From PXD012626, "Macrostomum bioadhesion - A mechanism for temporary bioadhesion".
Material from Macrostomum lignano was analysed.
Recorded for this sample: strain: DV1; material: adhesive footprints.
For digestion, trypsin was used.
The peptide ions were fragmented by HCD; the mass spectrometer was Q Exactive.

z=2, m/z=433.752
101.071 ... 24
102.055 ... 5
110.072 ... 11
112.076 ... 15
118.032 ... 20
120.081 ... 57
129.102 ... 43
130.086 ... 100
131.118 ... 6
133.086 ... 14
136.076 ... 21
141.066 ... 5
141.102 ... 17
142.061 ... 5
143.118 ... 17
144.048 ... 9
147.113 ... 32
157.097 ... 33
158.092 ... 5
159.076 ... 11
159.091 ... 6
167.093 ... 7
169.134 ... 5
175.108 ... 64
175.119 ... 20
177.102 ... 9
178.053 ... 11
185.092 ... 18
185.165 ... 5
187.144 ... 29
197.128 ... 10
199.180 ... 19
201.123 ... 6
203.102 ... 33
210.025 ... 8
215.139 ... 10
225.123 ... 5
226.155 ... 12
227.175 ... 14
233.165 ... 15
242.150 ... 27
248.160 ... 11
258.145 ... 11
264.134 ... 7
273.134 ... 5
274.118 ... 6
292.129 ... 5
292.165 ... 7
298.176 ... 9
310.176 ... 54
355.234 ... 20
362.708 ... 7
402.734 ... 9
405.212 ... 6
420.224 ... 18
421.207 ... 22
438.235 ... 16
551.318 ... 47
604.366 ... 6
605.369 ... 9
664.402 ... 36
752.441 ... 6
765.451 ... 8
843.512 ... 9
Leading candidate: TTILQYK
Reliability: confident, 99%
Modifications: none
Share of listed intensity explained: 63%
Cleavages seen: 6 of 6
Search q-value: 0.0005
Fragment ions: 147.11 -> y1, 310.18 -> y2, 438.24 -> y3, 551.32 -> y4, 664.40 -> y5, 765.45 -> y6, 203.10 -> b2, 129.10 -> y1-H2O, 130.09 -> y1-NH3, 292.17 -> y2-H2O, 420.22 -> y3-H2O, 421.21 -> y3-NH3, 185.09 -> b2-H2O, 298.18 -> b3-H2O, 175.11 -> a2, 187.14 -> internal TI-CO, 197.13 -> internal TI-H2O, 199.18 -> internal IL-CO, 215.14 -> internal TI, 227.18 -> internal IL, 242.15 -> internal LQ, 264.13 -> internal QY-CO, 292.13 -> internal QY, 355.23 -> internal ILQ, 405.21 -> internal LQY, 101.07 -> immonium Q, 136.08 -> immonium Y